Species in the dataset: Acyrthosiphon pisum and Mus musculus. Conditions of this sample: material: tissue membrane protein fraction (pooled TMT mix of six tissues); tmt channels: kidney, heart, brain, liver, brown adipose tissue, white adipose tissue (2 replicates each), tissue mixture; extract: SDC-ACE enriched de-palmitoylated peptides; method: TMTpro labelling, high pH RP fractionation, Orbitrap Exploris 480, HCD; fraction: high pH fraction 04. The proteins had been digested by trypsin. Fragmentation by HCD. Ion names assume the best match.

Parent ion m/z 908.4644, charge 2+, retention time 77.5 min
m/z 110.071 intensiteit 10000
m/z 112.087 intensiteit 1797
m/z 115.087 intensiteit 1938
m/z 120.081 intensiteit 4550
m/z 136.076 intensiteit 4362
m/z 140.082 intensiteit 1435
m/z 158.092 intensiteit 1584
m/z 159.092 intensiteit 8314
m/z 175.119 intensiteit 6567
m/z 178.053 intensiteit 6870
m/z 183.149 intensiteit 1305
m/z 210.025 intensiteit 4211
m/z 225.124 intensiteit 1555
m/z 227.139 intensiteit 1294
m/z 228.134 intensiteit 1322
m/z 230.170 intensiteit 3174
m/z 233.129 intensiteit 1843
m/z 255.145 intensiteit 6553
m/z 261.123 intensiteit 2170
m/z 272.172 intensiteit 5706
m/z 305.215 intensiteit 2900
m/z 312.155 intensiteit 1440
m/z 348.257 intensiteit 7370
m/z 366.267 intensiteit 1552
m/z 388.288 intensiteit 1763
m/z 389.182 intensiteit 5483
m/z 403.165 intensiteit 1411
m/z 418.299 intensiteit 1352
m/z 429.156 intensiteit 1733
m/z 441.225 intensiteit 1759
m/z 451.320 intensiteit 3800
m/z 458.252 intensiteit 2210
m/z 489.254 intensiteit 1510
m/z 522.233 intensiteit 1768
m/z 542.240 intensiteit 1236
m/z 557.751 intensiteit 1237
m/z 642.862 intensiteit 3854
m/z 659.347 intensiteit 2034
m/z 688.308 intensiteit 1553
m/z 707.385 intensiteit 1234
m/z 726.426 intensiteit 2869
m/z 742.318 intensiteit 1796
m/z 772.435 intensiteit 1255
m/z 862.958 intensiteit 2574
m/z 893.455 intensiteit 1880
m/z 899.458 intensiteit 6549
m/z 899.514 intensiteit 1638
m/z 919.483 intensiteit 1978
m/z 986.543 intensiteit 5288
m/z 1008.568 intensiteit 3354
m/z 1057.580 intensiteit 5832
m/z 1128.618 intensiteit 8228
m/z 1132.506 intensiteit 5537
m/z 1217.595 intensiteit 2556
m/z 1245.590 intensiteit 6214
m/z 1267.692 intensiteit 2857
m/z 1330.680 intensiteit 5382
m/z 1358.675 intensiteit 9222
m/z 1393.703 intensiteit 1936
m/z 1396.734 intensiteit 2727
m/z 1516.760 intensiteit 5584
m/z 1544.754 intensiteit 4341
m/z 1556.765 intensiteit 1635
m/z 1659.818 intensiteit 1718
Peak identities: Imm-R-NH3 = 112.087; y1-NH3 = 158.092; Imm-W = 159.092; y1 = 175.119; b2-H2O = 225.124; y2-NH3 = 255.145; y2 = 272.172; b3 = 403.165; y3-NH3 = 441.225; y3 = 458.252; b10-H2O 2+ = 522.233; b11-H2O 2+ = 557.751; y12 2+ = 642.862; b5 = 688.308; y13 2+ = 707.385; b6-NH3 = 742.318; parent-H2O 2+ = 899.458; y8 = 899.514; y9 = 986.543; y10 = 1057.580; y11 = 1128.618; b11 = 1132.506; a12 = 1217.595; b12 = 1245.590; y12-NH3 = 1267.692; a13 = 1330.680; b13 = 1358.675; y13-NH3 = 1396.734; a14 = 1516.760; b14 = 1544.754; y14-NH3 = 1556.765
Best match: (ac)-SLC(cam)ERAASGSALLWPR, probability 0.99
Chemical formula: C78H126N24O24S; Calculated mass: 1814.9098 Da; Precursor error: +2.5 ppm; Explained intensity: 57%; Backbone bonds with an ion: 11 of 15; Organism: Mus musculus; Precursor neutral mass: 1814.914 Da